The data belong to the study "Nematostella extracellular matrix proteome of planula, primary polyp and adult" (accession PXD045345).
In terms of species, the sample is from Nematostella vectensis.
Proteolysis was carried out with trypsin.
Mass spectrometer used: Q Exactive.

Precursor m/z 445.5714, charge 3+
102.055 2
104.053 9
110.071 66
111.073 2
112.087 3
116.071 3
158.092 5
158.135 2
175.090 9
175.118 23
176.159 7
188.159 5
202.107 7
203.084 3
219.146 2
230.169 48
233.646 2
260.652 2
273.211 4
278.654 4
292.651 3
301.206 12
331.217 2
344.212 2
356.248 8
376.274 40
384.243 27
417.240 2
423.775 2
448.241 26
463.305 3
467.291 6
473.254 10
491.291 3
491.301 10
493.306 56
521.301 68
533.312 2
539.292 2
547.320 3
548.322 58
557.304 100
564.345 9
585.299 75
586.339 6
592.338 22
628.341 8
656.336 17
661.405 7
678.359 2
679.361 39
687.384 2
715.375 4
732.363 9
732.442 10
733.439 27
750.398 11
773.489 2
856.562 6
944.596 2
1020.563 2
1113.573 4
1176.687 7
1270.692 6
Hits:
* (+229.16)-AM(+15.99)HAMGDK(+229.16) 0.99
PTMs: a TMT 6/10/11-plex tag on the N-terminus, oxidation on M2 and a TMT 6/10/11-plex tag on K8
Elemental formula: C50[13C]8H97N13[15N]2O16S2
Calculated monoisotopic mass: 1333.6888 Da
Precursor error: +2.7 ppm
Species: Nematostella vectensis
Peaks accounted for:
ion	m/z
a3	557.304
b3	585.299
b3-CH4SO	521.301
imm(H)	110.071
y3	548.322
tag ion	230.169
y1	376.274
y4	679.361
b2-CH4SO	384.243
b2	448.241
b4-CH4SO	592.338
b4	656.336
b1	301.206
y5	750.398
y2	491.301
imm(M)	104.053
int AM-CO	175.090
a4	628.341
a1	273.211
int AM	203.084
imm(H) M+1	111.073